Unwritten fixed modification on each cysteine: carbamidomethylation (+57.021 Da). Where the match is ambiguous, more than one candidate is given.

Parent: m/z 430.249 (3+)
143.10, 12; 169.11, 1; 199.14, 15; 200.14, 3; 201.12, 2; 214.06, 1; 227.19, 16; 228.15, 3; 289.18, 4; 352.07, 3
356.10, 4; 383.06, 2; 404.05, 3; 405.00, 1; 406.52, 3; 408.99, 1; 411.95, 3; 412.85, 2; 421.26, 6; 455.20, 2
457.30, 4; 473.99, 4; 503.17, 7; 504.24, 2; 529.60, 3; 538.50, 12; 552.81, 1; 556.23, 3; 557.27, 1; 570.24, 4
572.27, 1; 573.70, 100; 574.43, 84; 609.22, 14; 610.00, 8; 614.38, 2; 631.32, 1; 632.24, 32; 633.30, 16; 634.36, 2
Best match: AAAENEFVGLK(+6.02)K(+6.02)
Chance of being right: 99%
Formula: C45[13C]12H93N15O18 | Calculated monoisotopic mass: 1287.7226 Da | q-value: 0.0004 | Neutral mass: 1287.725 Da | Stretches of unproven order: N5-F7, V8-K12
Fragment matches: 556.23 y5 | 473.99 y8 2+ | 538.50 y9 2+ | 573.70 y10 2+ | 609.22 y11 2+ | 143.10 b2

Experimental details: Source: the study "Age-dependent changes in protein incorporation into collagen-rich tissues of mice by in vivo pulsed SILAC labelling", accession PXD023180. Sample source (organism): Mus musculus. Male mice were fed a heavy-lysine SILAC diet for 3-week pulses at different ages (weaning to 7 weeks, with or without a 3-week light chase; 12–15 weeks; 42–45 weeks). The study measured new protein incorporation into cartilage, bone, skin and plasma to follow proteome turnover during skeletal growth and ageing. Bone/cartilage: DTT/IAA, 4 M GuHCl, trypsin; plasma and cryomilled skin: urea/SDS extraction, methanol/chloroform precipitation, trypsin; C18 SPE. Nano-LC (50 cm EASY-Spray, 60 min gradient) on Orbitrap Fusion Lumos or Q Exactive HF. Sample conditions: treatment: pulsed SILAC heavy lysine diet. Proteins were digested with trypsin. Ion dissociation was performed by CID. Fragments were measured at unit resolution, so match them within 0.5 m/z.